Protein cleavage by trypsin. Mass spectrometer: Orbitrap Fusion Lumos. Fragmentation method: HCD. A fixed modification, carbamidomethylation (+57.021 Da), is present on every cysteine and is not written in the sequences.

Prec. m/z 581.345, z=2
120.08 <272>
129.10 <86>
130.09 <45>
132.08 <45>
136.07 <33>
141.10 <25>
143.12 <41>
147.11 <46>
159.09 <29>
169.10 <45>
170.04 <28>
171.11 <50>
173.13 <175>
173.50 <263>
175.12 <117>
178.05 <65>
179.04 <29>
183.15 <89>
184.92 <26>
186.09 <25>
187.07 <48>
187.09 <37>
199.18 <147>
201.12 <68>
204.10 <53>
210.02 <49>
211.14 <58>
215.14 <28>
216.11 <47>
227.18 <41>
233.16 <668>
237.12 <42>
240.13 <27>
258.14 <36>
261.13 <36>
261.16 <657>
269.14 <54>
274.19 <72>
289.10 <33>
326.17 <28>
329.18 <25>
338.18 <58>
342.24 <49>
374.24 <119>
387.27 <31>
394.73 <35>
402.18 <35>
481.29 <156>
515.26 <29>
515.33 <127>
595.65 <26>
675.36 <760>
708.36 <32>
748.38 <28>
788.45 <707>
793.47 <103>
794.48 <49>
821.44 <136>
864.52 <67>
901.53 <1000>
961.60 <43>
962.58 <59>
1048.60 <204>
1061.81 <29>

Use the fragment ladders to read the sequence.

Converting the precursor at m/z 581.345 (2+) to neutral mass gives 1160.675 Da.

The y series goes from the C-terminus, and its starting value is water plus a proton (19.018):
y1 175.12: +156.10 = R
y2 274.19: +99.07 = V
y3 387.27: +113.08 = L/I
y4 515.33: +128.06 = Q
y5 675.36: +160.03 = C(+57.02)
y6 788.45: +113.09 = L/I
y7 901.53: +113.08 = L/I
y8 1048.60: +147.07 = F
Last y -> MH+ (whole peptide): 113.08 = L/I

b ladder from the N-terminus, baseline proton = 1.007:
b2 261.16: +260.15 = a mass that would fit F + L/I
b3 374.24: +113.08 = L/I

IFLICQIVR, calculated mass 1160.674 Da, is the peptide that was matched. Telling L from I takes more than these masses.

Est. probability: 99%
Peak assignments:
120.08 → immonium F
175.12 → y1
199.18 → internal LI-CO
227.18 → internal LI
233.16 → a2
261.16 → b2
274.19 → y2
289.10 → internal CQ
338.18 → y5^2
374.24 → b3
387.27 → y3
394.73 → y6^2
402.18 → internal ICQ
515.33 → y4
675.36 → y5
788.45 → y6
901.53 → y7
1048.60 → y8